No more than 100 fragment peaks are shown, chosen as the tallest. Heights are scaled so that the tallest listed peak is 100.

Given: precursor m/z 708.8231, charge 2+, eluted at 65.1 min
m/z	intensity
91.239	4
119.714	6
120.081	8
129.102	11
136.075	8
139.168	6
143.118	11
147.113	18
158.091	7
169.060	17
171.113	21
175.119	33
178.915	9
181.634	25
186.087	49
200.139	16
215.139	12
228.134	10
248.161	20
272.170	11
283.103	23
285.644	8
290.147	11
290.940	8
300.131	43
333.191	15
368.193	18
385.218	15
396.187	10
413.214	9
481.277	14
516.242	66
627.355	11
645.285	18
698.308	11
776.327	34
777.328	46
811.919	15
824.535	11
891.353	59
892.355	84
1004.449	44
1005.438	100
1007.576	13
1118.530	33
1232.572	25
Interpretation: GQNLLDMEPEDR
Confidence in the match: 99%
PTMs: none
Theoretical neutral mass: 1415.6351 Da
Error: -2.4 ppm
Order not shown by the fragments: G1-Q2, P9-E10
Fragment annotation: 516.24 y4 | 891.35 y7 | 186.09 b2 | 300.13 b3 | 776.33 y6 | 175.12 y1 | 283.10 b3-NH3 | 645.29 y5 | 169.06 b2-NH3 | 200.14 int(NL-CO) | 385.22 a4 | 290.15 y2 | 228.13 int(NL) | 396.19 b4-NH3 | 413.21 b4 | 158.09 a2

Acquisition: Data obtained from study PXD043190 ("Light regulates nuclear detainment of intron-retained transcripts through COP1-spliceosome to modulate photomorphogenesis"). The sample analysed here came from Arabidopsis thaliana. Sample conditions: genotype: DCS1 overexpression (YFP tag); treatment: immunoprecipitation bait DCS1 (YFP tag). The digest was prepared with trypsin. Spectra were acquired by HCD fragmentation; the instrument was Orbitrap Fusion.